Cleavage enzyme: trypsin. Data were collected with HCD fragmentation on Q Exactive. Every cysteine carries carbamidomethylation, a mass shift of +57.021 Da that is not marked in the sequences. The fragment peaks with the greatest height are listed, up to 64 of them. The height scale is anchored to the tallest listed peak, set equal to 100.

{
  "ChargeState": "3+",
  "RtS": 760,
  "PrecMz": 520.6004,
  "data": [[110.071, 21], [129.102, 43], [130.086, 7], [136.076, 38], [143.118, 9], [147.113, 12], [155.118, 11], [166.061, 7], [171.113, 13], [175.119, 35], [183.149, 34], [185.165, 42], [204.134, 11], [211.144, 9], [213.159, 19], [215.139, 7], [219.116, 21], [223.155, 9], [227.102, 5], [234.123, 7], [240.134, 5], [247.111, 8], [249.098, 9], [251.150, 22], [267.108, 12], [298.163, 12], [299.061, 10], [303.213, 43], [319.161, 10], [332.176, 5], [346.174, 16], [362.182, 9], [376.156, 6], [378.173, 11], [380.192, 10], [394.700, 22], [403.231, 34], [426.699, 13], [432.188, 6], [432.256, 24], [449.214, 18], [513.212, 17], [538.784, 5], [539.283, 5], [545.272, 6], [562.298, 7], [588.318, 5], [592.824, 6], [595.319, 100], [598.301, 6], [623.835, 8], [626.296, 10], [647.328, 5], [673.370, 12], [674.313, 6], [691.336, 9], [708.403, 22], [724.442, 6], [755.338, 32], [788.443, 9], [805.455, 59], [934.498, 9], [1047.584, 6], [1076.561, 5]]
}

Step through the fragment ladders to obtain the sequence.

The precursor, m/z 520.6004 with charge state 3+, has neutral mass 1558.779 Da.

y ions: C-terminus first, starting mass water plus a proton (19.018):
y1 175.119: +156.101 = R
y2 303.213: +128.094 = K
y3 432.256: +129.043 = E
y4 595.319: +163.063 = Y
y5 708.403: +113.084 = L/I
y6 805.455: +97.052 = P
y7 934.498: +129.043 = E
y8 1047.584: +113.086 = L/I
How far from the last y ion to MH+? 512.20 = a gap (residues unknown)

Beginning at a proton (1.007), read the b ions from the N-terminus:
b2 247.111: +246.104 = possibly M(+15.99) + V (order not shown)
b3 376.156: +129.045 = E
b4 513.212: +137.056 = H
b5 626.296: +113.084 = L/I
b6 755.338: +129.042 = E

Result: [246.104]EHLEPLYEKR, incomplete where a mass is shown. Each L may be isoleucine.

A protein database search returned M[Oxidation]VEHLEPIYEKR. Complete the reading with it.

M[Oxidation]V accounts for the 246.104 gap (calc. 246.104).
Its calculated mass is 1558.781 Da, and the precursor gives 1558.779.

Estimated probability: 0.99
Peaks accounted for:
  110.071 immonium H
  136.076 immonium Y
  175.119 y1
  183.149 int. PI-CO
  211.144 int. PI
  219.116 a2
  223.155 int. HL-CO
  227.102 int. EP
  247.111 b2
  249.098 int. EH-H2O
  251.150 int. HL
  267.108 int. EH
  298.163 y4^2
  303.213 y2
  362.182 int. EHL-H2O
  376.156 b3
  378.173 b6^2
  380.192 int. EHL
  403.231 y6^2
  426.699 b7^2
  432.256 y3
  449.214 b4-CH4SO
  513.212 b4
  562.298 b5-CH4SO
  592.824 y9^2
  595.319 y4
  598.301 a5
  626.296 b5
  691.336 b6-CH4SO
  708.403 y5
  755.338 b6
  805.455 y6
  934.498 y7
  1047.584 y8